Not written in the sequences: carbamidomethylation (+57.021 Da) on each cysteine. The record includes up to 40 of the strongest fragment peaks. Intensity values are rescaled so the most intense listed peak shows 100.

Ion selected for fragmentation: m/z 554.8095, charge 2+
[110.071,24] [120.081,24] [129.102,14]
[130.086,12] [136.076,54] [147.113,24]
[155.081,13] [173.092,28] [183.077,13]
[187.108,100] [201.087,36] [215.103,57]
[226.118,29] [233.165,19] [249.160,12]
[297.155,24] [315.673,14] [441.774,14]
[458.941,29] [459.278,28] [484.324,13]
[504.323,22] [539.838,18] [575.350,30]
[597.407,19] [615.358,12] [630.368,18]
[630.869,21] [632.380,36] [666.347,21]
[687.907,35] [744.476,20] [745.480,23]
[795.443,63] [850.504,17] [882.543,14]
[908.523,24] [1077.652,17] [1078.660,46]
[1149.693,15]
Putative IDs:
  EALYQMLLK (near certain)
Elemental formula: C51H85N11O14S | Theoretical neutral mass: 1107.5998 Da | Share of listed intensity explained: 32% | Bonds covered: 5 of 8 | Species: Mus musculus | Measured neutral mass: 1107.604 Da
What each peak is: 147.113 -> y_1, 504.323 -> y_4, 632.380 -> y_5, 795.443 -> y_6, 908.523 -> y_7, 201.087 -> b_2, 129.102 -> y_1-H2O, 130.086 -> y_1-NH3, 615.358 -> y_5-NH3, 183.077 -> b_2-H2O, 173.092 -> a_2, 136.076 -> Y immonium
Another precursor seems to contribute: DVAPQAPVHFLVIPR [z=3] - 215.103 -> b_2, 484.324 -> y_4, 597.407 -> y_5, 744.476 -> y_6, 1077.652 -> y_9

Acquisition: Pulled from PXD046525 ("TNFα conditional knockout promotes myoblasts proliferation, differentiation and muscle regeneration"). The material is from Mus musculus. Conditions of this sample: material: primary myoblasts; genotype: floxed control (Tnf flox); time: 2 days differentiation; extract: cytoplasmic protein fraction. Digestion protease: trypsin. Recorded with HCD fragmentation (instrument: Orbitrap Exploris 480).